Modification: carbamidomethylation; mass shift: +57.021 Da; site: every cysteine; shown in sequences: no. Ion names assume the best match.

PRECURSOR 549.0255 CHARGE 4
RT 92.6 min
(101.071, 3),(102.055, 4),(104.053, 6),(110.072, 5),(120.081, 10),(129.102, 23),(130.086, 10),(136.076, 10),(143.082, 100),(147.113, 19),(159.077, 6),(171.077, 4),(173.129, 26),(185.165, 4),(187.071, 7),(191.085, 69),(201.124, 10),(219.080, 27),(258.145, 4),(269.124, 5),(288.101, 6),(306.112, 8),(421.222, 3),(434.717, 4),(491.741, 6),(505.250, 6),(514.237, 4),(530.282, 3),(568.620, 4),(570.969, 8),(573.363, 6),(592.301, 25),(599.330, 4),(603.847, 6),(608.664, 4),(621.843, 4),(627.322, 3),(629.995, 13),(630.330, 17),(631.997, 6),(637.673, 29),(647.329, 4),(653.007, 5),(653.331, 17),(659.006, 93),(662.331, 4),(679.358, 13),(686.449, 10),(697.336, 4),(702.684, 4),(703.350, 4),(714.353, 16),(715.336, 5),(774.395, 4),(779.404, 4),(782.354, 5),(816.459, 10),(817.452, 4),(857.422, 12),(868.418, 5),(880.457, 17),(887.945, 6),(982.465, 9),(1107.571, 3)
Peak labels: 659.006 -> y18^3, 191.085 -> a2, 219.080 -> b2, 173.129 -> int. SL-28, 592.301 -> y16^3, 129.102 -> y1-18, 147.113 -> y1, 880.457 -> y7, 630.330 -> y17^3+i, 629.995 -> y17^3, 201.124 -> int. SL, 130.086 -> y1-17, 816.459 -> y7-64, 306.112 -> b3, 187.071 -> int. AD, 288.101 -> b3-18, 104.053 -> imm. M, 887.945 -> y16^2, 159.077 -> int. AD-28, 269.124 -> int. GNP, 702.684 -> y19^3, 102.055 -> imm. E, 568.620 -> y15^3, 779.404 -> y6, 258.145 -> y2-18, 1107.571 -> y9, 530.282 -> y14^3, 421.222 -> y11^3
Best hit: SMSLADRGNPGNITSRLM[Oxidation]EK
ID confidence: 99%
Alternatives: none
Elemental formula: C88H153N29O32S2
Calculated monoisotopic mass: 2192.0678 Da
Mass error: +2.3 ppm
Matched intensity: 56%
Bonds covered: 11 of 19
Protein match: 3-ketoacyl-CoA thiolase, peroxisomal (ACAA1, P09110)
Residues: 152-171
Organism: Homo sapiens

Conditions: Sample origin: Homo sapiens. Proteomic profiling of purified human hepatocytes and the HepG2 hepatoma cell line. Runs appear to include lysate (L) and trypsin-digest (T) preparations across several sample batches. The sample: method: Q Exactive, LC-MS/MS. MS2 fragmentation method: HCD.